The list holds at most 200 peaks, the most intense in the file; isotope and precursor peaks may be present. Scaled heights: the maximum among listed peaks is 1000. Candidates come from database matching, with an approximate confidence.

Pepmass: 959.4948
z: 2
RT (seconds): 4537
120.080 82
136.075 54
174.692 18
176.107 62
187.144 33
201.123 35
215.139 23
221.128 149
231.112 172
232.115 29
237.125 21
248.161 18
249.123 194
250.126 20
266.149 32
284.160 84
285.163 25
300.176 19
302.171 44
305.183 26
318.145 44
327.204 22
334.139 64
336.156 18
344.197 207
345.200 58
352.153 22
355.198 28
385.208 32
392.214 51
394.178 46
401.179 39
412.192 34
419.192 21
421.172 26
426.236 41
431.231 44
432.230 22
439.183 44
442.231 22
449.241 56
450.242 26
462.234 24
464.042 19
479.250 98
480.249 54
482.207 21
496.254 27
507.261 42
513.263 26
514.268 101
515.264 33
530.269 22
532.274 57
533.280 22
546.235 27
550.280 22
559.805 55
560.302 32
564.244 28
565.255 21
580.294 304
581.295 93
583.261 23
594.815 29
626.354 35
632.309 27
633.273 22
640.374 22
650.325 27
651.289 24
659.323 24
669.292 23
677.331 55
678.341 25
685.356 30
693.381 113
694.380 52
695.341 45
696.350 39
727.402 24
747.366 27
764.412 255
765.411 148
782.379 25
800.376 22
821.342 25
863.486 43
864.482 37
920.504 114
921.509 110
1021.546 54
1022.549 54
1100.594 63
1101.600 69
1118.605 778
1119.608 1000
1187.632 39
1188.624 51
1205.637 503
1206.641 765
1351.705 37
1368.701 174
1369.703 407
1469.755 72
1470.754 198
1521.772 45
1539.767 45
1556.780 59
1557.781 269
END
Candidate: FTISTYSPTGVAITSSGTK (almost certain, 99%)
Modifications: none
Matched intensity: 68%
Bonds covered: 16 of 18
Observed mass: 1916.975 Da
Peak assignments: 120.080: imm F; 136.075: imm Y; 187.144: TI-CO internal; 201.123: IS internal; 215.139: TI internal; 221.128: a2; 231.112: b2-H2O; 232.115: b2-H2O+i; 248.161: y2; 249.123: b2; 250.126: b2+i; 284.160: TIS-H2O internal; 285.163: TIS-H2O internal+i; 302.171: TIS internal; 305.183: y3; 334.139: STY-H2O internal; 344.197: b3-H2O; 345.200: b3-H2O+i; 352.153: STY internal; 355.198: PTGV internal; 392.214: y4; 426.236: PTGVA internal; 431.231: b4-H2O; 432.230: b4-H2O+i; 439.183: STYS internal; 449.241: b4; 450.242: b4+i; 479.250: y5; 480.249: y5+i; 532.274: b5-H2O; 533.280: b5-H2O+i; 550.280: b5; 559.805: y12^2; 560.302: y12^2+i; 580.294: y6; 581.295: y6+i; 594.815: y13-NH3^2; 693.381: y7; 694.380: y7+i; 695.341: b6-H2O; 696.350: b6-H2O+i; 764.412: y8; 765.411: y8+i; 782.379: b7-H2O; 800.376: b7; 863.486: y9; 864.482: y9+i; 920.504: y10; 921.509: y10+i; 1021.546: y11; 1022.549: y11+i; 1100.594: y12-H2O; 1101.600: y12-H2O+i; 1118.605: y12; 1119.608: y12+i; 1187.632: y13-H2O; 1188.624: y13-NH3; 1205.637: y13; 1368.701: y14; 1469.755: y15; 1539.767: y16-NH3; 1556.780: y16

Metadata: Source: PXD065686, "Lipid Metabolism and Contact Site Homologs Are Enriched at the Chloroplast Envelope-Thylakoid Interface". The material is from Lathyrus oleraceus. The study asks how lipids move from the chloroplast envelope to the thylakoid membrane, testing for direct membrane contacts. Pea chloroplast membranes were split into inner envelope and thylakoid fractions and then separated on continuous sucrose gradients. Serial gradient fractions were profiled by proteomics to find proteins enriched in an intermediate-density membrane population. Peptides were produced with trypsin as the protease. Data were collected on Orbitrap Eclipse.